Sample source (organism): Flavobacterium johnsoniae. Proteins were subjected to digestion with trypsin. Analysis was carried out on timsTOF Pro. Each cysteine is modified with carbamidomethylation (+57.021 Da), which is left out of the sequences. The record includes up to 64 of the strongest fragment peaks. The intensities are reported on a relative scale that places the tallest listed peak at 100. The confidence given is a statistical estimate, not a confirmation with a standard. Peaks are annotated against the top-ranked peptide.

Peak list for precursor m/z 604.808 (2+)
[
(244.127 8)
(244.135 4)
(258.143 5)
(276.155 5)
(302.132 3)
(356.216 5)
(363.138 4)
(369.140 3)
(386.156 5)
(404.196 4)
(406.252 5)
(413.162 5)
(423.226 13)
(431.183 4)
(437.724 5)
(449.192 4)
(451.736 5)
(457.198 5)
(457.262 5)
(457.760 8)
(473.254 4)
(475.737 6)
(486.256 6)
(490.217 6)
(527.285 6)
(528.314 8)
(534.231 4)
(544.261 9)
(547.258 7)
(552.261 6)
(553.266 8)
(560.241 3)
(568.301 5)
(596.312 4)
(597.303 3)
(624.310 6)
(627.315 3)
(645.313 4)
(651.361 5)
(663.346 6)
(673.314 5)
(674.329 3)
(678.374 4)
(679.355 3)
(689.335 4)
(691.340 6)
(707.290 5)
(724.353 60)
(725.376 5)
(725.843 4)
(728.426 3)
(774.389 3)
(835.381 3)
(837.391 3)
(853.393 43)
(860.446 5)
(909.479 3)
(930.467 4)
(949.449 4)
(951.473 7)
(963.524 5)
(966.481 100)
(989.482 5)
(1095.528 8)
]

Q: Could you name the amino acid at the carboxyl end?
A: Lysine (K)

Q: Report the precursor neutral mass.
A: Neutral mass: 1207.601 Da; formula: (m/z − 1.00728) × 2.

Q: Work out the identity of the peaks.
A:
| m/z | ion |
|---|---|
| 276.155 | y2 +EK |
| 423.226 | y3 +F |
| 552.261 | y4 +E |
| 724.353 | y6 +TA |
| 853.393 | y7 +E |
| 966.481 | y8 +L |
| 1095.528 | y9 +E |
| 356.216 | b3 +LEL |
| 258.143 | y2-H2O |
| 835.381 | y7-H2O |
| 949.449 | y8-NH3 |
| 568.301 | b5-H2O |

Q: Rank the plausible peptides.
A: LELETAEFEK
ID confidence: almost certain

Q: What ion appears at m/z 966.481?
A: m/z 966.481 represents y8, namely the last 8 residues (LETAEFEK), charge 1+.